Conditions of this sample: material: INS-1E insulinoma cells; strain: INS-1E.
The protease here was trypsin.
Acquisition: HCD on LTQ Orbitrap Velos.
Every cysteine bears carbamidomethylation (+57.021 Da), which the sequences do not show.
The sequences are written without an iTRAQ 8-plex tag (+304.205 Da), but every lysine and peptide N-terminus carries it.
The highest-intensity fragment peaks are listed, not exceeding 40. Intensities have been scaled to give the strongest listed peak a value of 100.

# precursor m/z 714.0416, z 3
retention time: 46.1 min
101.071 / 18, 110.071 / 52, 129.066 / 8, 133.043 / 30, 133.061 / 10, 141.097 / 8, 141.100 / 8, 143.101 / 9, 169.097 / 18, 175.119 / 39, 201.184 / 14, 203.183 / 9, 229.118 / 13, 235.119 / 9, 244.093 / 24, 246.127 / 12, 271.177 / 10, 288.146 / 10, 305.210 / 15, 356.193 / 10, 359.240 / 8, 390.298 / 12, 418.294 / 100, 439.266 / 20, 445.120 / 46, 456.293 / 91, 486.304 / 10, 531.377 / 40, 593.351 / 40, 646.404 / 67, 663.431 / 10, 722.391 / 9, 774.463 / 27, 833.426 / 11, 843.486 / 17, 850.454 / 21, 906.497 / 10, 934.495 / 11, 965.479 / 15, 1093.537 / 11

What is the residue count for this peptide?
Residue count: 15.

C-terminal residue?
Arginine [R].

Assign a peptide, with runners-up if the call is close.
1. LLDQCIQDQEHPAIR, 99%

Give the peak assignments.
y1 175.119
y3 359.240
y4 456.293
y5 593.351
y6 722.391
y7 850.454
y8 965.479
y9 1093.537
b1 418.294
b2 531.377
b3 646.404
b4 774.463
b5 934.495
y2-NH3 271.177
y4-NH3 439.266
y7-NH3 833.426
a1 390.298
a5 906.497
internal-PA-CO 141.100
internal-PA 169.097
internal-LD 229.118
internal-HP 235.119
internal-DQ 244.093
imm. Q 101.071
imm. H 110.071
imm. C(cam) 133.043
cleaved tag 305.210

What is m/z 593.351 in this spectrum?
The peak at m/z 593.351 is assigned to y5, which represents the last 5 residues (HPAIR), charge 1+.

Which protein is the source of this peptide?
Ran-binding protein 6 (Ranbp6, D4A634, Rattus norvegicus), residues 184 to 198.

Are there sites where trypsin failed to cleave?
The peptide contains none.

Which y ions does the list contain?
y1, y3, y4, y5, y6, y7, y8 and y9.